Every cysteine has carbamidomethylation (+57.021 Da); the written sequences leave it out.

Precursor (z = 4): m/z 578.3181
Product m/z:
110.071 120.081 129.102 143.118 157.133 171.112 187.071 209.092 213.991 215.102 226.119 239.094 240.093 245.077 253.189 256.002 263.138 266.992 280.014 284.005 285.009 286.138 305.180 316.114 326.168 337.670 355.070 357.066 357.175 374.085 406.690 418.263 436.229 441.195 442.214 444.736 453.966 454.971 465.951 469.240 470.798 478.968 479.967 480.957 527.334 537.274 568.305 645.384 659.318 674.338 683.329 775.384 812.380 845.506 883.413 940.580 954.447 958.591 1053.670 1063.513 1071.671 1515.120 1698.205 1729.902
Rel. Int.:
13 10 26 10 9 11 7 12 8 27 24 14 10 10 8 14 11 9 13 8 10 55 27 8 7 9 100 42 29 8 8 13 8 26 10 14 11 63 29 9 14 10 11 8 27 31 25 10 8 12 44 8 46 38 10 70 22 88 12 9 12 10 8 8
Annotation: 305.18 = y3, 418.26 = y4, 645.38 = y6, 845.51 = y8, 958.59 = y9, 1071.67 = y10, 469.24 = b4, 568.31 = b5, 683.33 = b6, 812.38 = b7, 406.69 = b7²⁺, 883.41 = b8, 442.21 = b8²⁺, 954.45 = b9, 129.10 = y1-H2O, 940.58 = y9-H2O, 470.80 = y9-H2O²⁺, 1053.67 = y10-H2O, 527.33 = y10-H2O²⁺, 226.12 = b2-NH3, 286.14 = internal AVD, 316.11 = internal DEA, 326.17 = internal PEV, 357.18 = internal AAVD, 441.20 = internal PEVD
Plausible peptides:
1. NKPEVDEAAVDAILSLNIISAK, 0.99
Mods: none; Chemical formula: C101H172N26O35; Mass error: -2.0 ppm; Cleavages seen: 12 of 21; Source protein: Kinesin-like protein KIF1B (KIF1B, O60333); Protein's organism: Homo sapiens; Stretches of unproven order: N1-E4, V10-A12, S15-L16, N17-I18, S20-K22

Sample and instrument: Biological source: Homo sapiens. Digestion protease: trypsin. Precursor fragmentation: HCD.